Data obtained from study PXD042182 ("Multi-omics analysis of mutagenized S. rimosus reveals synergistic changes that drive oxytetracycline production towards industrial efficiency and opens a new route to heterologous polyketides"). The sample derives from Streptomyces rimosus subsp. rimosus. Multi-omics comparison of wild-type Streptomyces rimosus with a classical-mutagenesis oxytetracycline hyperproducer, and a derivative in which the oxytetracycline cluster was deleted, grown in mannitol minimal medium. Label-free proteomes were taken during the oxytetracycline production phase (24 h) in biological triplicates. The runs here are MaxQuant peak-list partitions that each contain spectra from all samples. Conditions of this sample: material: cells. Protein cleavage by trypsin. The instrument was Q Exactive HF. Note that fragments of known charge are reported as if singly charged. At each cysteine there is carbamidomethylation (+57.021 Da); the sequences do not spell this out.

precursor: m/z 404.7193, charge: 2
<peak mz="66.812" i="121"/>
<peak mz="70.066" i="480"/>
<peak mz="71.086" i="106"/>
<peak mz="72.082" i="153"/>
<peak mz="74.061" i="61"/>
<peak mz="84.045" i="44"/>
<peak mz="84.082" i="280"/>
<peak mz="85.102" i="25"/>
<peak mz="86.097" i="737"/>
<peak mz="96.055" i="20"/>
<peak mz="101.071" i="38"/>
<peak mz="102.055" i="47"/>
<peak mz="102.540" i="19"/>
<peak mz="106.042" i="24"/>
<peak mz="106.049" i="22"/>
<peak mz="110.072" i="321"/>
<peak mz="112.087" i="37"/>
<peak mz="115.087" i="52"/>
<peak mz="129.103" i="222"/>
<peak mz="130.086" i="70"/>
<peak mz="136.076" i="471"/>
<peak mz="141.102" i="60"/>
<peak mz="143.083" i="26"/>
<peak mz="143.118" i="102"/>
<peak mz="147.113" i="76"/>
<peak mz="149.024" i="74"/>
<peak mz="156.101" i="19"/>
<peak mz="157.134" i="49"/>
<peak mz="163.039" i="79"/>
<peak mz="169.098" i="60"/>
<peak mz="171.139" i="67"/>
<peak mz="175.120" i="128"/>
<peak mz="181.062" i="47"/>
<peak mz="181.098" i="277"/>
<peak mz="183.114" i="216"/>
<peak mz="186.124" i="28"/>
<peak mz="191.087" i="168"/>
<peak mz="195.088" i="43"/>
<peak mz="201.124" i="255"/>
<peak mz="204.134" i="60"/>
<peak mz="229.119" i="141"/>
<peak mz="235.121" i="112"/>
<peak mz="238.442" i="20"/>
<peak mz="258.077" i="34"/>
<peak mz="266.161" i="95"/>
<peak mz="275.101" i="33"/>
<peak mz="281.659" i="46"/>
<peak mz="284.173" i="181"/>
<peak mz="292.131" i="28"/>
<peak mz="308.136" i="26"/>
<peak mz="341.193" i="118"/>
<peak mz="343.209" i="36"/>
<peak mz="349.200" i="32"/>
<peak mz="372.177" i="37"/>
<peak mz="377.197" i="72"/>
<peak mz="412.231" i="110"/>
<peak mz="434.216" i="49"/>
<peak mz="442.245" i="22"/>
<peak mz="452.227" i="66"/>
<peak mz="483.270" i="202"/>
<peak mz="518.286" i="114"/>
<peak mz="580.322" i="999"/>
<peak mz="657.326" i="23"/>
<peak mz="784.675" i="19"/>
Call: LDPAAHGK, 99%
Modifications: none; Chemical formula: C35H57N11O11; Protein: NADH-quinone oxidoreductase subunit N (nuoN1, A0ABY3Z5N1); Position in protein: 125-132; Organism: Streptomyces rimosus; Observed mass: 807.424 Da
Peak annotations:
580.32,y6
86.10,immonium L/I
70.07,immonium P
110.07,immonium H
84.08,immonium K-NH3
201.12,a2
129.10,y1-H2O
483.27,y5
229.12,b2
341.19,y3
412.23,y4
147.11,y1
377.20,int PAAH
130.09,y1-NH3
141.10,int PA-CO
204.13,y2
169.10,int PA
115.09,int AA-CO
434.22,int PAAHG
195.09,int HG
186.12,y2-H2O
143.08,int AA